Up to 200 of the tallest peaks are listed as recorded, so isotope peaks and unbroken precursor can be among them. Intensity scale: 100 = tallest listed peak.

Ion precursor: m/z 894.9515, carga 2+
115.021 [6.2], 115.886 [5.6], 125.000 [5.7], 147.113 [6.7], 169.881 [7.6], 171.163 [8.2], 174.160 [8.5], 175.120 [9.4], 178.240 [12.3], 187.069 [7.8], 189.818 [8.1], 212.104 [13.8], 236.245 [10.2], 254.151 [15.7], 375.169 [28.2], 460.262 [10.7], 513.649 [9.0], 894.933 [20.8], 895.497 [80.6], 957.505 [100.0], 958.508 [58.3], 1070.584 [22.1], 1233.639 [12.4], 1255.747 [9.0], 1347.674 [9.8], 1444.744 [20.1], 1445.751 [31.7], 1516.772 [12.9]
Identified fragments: 175.120 = y1 | 957.505 = y8 | 1070.584 = y9 | 1233.639 = y10 | 1347.674 = y11 | 1444.744 = y12 | 212.104 = PN internal | 375.169 = PNY internal | 958.508 = y8+i | 1445.751 = y12+i
Putative peptide: IC[Carbamidomethyl]APNYIPTQDDILR [probable]
Modified residues: carbamidomethylation on C2
Explained intensity: 55%
Backbone bonds with an ion: 6 of 14
Protein: Guanine nucleotide-binding protein alpha-16 subunit (gpa-16, Q9N2V6)
Position in protein: 162-176
Order taken from the database: I1-A3, P8-L14

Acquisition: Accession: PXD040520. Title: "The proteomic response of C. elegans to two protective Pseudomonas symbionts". The sample was sourced from Caenorhabditis elegans. Conditions of this sample: material: whole body; genotype: wild type; treatment: Pseudomonas lurida MYb11; time: 12 h post L4 (young adult); medium: peptone-free medium plates. Digestion protease: trypsin. Instrument = Orbitrap Fusion Lumos; fragmentation = HCD.